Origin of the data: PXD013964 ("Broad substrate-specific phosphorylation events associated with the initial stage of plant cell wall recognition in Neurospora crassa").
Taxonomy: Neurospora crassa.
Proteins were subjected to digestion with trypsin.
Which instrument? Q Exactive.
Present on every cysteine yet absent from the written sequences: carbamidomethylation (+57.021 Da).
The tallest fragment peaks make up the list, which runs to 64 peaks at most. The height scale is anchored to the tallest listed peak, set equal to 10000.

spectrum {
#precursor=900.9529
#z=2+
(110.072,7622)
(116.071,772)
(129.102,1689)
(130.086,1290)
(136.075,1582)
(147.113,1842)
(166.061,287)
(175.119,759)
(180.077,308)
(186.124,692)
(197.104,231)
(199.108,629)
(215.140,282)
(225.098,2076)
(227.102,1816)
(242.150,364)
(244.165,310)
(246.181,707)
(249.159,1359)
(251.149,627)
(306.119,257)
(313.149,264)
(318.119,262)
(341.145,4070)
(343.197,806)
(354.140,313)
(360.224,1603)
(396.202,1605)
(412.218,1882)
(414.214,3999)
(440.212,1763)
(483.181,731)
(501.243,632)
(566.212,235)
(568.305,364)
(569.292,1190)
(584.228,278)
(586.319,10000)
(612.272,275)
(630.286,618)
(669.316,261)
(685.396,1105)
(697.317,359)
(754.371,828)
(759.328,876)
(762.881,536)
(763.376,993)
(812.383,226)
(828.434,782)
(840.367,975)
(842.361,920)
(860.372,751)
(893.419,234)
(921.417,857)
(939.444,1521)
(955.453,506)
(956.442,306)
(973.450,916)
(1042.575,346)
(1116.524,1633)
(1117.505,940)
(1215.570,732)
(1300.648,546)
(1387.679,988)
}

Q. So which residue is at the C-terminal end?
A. Lysine (K).

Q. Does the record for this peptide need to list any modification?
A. Yes, the peptide has methylation on E9.

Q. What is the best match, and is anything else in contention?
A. YIHSEETLE[+14.0157]VPENVK
Posterior probability: 90%

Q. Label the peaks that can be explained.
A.
  147.113 y1
  246.181 y2
  360.224 y3
  586.319 y5
  685.396 y6
  828.434 y7
  1042.575 y9
  1300.648 y11
  1387.679 y12
  762.881 y13^2+
  414.214 b3
  501.243 b4
  630.286 b5
  759.328 b6
  860.372 b7
  973.450 b8
  1116.524 b9
  1215.570 b10
  129.102 y1-18
  130.086 y1-17
  343.197 y3-17
  568.305 y5-18
  569.292 y5-17
  754.371 y13-17^2+
  396.202 b3-18
  612.272 b5-18
  842.361 b7-18
  955.453 b8-18
  249.159 a2
  197.104 int(HS-28)
  199.108 int(PE-28)
  215.140 int(TL)
  225.098 int(HS)
  227.102 int(PE)
  251.149 int(IH)
  341.145 int(PEN)
  354.140 int(HSE)
  440.212 int(VPEN)
  483.181 int(HSEE)
  110.072 immonium H
  136.075 immonium Y

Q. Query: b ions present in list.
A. b3, b4, b5, b6, b7, b8, b9 and b10.

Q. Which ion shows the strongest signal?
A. The ion y5 gives the peak at m/z 586.319; it corresponds to the last 5 residues (PENVK), charge 1+.

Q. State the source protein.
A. 60S ribosomal protein L9 (NCU02744, Q7SGA6), residues 3 to 17.

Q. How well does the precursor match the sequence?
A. The calculated m/z equals 900.9543; accordingly, the error equals -1.6 ppm.